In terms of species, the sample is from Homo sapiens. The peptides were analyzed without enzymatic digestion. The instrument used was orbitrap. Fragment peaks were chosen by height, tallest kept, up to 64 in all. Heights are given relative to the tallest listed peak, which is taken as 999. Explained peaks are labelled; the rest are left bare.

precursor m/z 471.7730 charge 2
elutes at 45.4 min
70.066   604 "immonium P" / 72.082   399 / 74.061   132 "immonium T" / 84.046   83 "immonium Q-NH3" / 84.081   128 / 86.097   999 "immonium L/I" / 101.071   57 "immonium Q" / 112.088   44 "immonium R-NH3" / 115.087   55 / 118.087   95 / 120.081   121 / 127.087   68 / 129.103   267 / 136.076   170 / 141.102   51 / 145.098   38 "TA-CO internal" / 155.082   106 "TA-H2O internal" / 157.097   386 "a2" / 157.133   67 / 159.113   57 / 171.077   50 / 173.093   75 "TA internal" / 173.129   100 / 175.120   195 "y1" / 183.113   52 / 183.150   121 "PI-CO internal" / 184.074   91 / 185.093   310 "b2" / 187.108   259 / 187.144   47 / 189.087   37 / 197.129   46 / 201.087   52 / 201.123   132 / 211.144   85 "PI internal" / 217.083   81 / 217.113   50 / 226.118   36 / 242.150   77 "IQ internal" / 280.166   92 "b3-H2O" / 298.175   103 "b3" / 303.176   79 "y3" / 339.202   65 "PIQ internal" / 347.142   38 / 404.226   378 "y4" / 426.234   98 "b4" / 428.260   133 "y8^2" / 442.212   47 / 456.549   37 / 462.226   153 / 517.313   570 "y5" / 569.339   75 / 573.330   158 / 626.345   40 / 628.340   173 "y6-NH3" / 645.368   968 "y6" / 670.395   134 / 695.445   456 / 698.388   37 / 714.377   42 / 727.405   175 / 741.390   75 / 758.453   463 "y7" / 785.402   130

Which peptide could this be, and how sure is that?
SPIQITAGR
Match confidence: 0.99

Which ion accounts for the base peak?
Assignment for m/z 86.097: immonium L/I, i.e. the immonium ion of leucine or isoleucine.